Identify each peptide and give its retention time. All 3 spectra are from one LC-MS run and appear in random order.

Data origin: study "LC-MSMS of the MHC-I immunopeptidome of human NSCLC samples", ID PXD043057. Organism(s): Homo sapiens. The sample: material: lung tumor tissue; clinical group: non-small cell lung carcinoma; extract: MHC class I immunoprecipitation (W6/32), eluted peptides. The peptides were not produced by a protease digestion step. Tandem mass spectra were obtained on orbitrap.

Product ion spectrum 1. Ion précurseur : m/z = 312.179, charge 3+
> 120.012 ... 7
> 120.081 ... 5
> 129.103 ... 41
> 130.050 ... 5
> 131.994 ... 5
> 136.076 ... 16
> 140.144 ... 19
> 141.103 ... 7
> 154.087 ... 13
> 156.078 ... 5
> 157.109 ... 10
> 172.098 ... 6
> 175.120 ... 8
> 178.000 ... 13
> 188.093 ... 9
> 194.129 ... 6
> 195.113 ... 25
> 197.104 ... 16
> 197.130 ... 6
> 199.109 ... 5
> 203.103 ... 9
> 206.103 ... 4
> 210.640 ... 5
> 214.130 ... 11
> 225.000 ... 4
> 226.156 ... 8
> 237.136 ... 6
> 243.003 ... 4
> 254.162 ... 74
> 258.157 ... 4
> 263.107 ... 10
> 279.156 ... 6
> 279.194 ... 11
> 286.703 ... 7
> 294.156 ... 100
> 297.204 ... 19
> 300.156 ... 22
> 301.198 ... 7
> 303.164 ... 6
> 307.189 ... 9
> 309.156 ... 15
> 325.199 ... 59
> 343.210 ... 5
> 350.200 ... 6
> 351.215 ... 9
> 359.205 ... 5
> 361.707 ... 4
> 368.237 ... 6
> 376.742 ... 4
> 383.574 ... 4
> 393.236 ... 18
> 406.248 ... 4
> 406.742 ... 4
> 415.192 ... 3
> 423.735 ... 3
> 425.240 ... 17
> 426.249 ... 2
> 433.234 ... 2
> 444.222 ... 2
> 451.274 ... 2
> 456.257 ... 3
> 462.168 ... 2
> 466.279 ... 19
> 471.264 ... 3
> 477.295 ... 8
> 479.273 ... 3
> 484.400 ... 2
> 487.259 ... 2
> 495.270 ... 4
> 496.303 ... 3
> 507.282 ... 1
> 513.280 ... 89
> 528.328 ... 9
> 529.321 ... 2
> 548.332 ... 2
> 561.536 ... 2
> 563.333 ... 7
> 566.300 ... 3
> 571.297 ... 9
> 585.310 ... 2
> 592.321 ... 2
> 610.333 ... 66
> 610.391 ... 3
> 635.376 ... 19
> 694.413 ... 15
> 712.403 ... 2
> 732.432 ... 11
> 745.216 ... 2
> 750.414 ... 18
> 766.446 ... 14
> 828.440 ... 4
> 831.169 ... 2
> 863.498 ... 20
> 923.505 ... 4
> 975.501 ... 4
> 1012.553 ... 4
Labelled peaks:
- 203.10: y2 +PS
- 300.16: y3 +P
- 456.26: y4 +R
- 513.28: y5 +G
- 610.33: y6 +P
- 254.16: b2 +RP
- 325.20: b3 +A
- 479.27: b5 +PG
- 635.38: b6 +R
- 732.43: b7 +P
- 495.27: y5-H2O
- 592.32: y6-H2O
- 237.14: b2-NH3
- 307.19: b3-H2O
- 297.20: a3
- 351.22: int RPP
Peptide call: RPAPGRPPS (confidence 99%)
RT (min): 14.8

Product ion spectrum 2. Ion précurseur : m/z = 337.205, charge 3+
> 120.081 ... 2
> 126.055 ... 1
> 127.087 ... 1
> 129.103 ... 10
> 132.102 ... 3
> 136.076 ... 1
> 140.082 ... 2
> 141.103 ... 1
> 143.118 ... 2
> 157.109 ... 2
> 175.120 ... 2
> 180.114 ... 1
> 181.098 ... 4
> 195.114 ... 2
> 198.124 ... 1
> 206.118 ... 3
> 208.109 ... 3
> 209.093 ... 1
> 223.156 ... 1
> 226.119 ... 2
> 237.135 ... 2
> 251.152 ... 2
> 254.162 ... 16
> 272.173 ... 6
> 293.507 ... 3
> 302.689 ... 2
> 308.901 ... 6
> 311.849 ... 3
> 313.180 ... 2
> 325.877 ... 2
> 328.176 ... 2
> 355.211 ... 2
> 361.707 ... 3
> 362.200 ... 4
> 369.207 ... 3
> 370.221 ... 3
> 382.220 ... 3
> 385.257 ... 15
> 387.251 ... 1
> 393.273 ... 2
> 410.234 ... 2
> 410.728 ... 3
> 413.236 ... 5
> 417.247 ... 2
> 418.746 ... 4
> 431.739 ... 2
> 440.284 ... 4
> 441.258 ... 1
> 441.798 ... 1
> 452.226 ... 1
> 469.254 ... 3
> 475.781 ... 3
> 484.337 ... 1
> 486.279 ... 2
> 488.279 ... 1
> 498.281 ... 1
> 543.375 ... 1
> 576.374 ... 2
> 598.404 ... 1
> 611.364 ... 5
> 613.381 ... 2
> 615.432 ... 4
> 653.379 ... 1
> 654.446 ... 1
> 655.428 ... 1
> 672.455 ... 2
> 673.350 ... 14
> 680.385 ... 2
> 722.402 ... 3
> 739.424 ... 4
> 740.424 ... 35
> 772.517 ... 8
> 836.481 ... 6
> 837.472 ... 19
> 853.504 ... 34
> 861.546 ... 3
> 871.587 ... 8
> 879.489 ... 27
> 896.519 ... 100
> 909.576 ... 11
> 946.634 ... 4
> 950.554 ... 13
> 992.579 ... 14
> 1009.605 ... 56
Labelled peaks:
- 132.10: y1 +L
- 385.26: y3 +PR
- 853.50: y7
- 254.16: b2 +RP
- 382.22: b3 +Q
- 469.25: b4 +S
- 313.18: b5^2+ +R
- 722.40: b6 +P
- 361.71: b6^2+
- 611.36: y5-NH3
- 739.42: y6-NH3
- 836.48: y7-NH3
- 418.75: y7-NH3^2+
- 237.14: b2-NH3
- 452.23: b4-NH3
- 441.26: a4
- 1009.61: precursor
Peptide call: RPQSRPRL (confidence 99%)
RT (min): 22.3

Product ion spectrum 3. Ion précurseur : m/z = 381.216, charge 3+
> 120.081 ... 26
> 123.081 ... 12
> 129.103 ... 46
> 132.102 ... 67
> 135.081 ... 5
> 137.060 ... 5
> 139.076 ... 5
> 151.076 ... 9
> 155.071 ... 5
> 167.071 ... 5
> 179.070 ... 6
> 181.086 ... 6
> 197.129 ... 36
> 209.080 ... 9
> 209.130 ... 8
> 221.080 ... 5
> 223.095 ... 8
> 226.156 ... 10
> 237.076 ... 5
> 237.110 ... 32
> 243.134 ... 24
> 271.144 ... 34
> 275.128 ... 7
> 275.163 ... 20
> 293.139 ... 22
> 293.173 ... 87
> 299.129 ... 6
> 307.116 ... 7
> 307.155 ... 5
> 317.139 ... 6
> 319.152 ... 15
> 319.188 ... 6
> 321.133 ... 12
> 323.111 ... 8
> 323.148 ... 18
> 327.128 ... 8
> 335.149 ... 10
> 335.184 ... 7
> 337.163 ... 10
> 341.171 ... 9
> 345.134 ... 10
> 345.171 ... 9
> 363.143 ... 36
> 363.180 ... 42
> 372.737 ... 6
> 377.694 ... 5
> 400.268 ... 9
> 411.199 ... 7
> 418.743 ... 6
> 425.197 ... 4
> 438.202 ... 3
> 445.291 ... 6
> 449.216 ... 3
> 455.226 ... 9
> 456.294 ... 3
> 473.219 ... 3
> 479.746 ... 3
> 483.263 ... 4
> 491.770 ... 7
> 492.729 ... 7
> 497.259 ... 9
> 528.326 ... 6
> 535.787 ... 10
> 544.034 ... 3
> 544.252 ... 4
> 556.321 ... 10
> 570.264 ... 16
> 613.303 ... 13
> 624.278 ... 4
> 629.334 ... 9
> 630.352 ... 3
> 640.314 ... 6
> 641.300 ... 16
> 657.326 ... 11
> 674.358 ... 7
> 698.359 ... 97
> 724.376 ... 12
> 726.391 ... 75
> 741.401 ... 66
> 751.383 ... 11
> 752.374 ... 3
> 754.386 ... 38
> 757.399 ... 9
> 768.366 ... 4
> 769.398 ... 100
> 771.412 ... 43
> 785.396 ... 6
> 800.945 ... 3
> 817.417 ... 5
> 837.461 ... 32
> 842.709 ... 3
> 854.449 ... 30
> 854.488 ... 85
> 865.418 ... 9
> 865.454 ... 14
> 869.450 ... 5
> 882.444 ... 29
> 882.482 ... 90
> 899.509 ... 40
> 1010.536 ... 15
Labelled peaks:
- 132.10: y1 +L
- 226.16: b2 +KP
- 455.23: b4 +ND
- 698.36: b6 +SR
- 769.40: b7 +A
- 882.48: b8 +L
- 1010.54: b9 +Q
- 243.13: y2-NH3
- 209.13: b2-NH3
- 438.20: b4-NH3
- 341.17: b6-NH3^2+
- 751.38: b7-H2O
- 752.37: b7-NH3
- 865.45: b8-NH3
- 497.26: b9-NH3^2+
- 741.40: a7
- 854.49: a8
- 327.13: int PND
- 570.26: int PNDSR
- 641.30: int PNDSRA
Peptide call: KPNDSRALQL (confidence 99%)
RT (min): 56.4